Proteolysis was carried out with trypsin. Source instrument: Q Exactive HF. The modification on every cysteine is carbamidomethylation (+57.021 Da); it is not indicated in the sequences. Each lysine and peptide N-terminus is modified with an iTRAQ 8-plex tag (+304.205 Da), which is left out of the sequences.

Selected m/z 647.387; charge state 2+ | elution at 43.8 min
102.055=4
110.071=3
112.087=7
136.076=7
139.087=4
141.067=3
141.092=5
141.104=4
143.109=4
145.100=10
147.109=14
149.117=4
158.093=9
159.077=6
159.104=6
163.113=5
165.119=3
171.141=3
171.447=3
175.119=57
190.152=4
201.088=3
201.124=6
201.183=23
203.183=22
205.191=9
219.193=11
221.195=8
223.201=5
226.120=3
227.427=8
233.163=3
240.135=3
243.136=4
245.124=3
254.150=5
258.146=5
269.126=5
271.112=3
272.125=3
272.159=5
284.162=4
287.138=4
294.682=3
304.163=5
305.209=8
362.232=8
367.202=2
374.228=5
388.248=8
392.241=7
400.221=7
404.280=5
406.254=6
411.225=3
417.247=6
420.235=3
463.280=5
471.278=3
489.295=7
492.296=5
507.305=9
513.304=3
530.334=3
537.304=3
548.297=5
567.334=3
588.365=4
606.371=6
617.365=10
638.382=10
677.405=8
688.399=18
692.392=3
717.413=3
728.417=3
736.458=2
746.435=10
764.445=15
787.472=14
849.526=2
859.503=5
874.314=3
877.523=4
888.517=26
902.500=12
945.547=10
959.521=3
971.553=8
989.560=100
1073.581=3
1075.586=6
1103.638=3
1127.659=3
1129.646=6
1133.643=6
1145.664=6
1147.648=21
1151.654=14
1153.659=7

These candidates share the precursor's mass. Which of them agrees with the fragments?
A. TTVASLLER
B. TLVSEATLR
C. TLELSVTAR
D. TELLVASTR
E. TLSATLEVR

Candidate A: TTVASLLER.

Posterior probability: 0.99
What each peak is: 175.119 (y1), 888.517 (y8), 688.399 (y6), 764.445 (b5), 787.472 (y7), 617.365 (y5), 746.435 (b5-H2O), 638.382 (p-H2O(2+)), 158.093 (y1-NH3), 507.305 (b2), 677.405 (b4), 400.221 (y3-NH3), 112.087 (Imm-R-NH3), 489.295 (b2-H2O), 606.371 (b3), 406.254 (b1), 417.247 (y3), 272.159 (internal TVA), 859.503 (b6-H2O), 304.163 (y2), 254.150 (internal TVA-H2O), 258.146 (internal VAS), 588.365 (b3-H2O), 102.055 (Imm-E), 877.523 (b6), 287.138 (y2-NH3), 240.135 (internal VAS-H2O), 513.304 (y4-NH3), 530.334 (y4)